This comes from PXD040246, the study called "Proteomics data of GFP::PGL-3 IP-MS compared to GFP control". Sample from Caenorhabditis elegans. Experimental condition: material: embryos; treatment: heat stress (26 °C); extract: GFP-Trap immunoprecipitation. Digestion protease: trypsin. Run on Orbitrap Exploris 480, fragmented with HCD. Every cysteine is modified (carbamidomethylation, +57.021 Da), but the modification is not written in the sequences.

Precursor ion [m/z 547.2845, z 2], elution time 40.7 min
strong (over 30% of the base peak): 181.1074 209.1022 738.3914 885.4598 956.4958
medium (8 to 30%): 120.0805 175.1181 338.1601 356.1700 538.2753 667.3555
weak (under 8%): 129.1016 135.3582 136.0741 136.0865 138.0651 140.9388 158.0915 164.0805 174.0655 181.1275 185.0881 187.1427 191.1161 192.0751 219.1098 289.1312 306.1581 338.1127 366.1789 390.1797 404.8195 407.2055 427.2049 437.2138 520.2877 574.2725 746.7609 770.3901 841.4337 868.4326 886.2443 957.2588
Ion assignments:
m/z 175.1181: y1
m/z 306.1581: y2
m/z 407.2055: y3
m/z 520.2877: y4
m/z 667.3555: y5
m/z 738.3914: y6
m/z 885.4598: y7
m/z 956.4958: y8
m/z 209.1022: b2
m/z 356.1700: b3
m/z 427.2049: b4
m/z 574.2725: b5
m/z 158.0915: y1-NH3
m/z 289.1312: y2-NH3
m/z 390.1797: y3-NH3
m/z 868.4326: y7-NH3
m/z 338.1601: b3-H2O
m/z 770.3901: b7-H2O
m/z 181.1074: a2
m/z 538.2753: precursor-H2O(2+)
m/z 191.1161: internal-AF-CO
m/z 219.1098: internal-AF
m/z 366.1789: internal-FAF
m/z 437.2138: internal-AFAF
m/z 120.0805: F immonium
Possible identities:
1) HAFAFITMR	99%
Modifications: none; Calculated mass: 1092.5539 Da; Intensity explained: 92%; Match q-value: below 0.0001; Protein match: Ras GTPase-activating protein-binding protein gtbp-1 (gtbp-1, Q21351); Residues: 378-386; Taxon: Caenorhabditis elegans; Order not shown by the fragments: none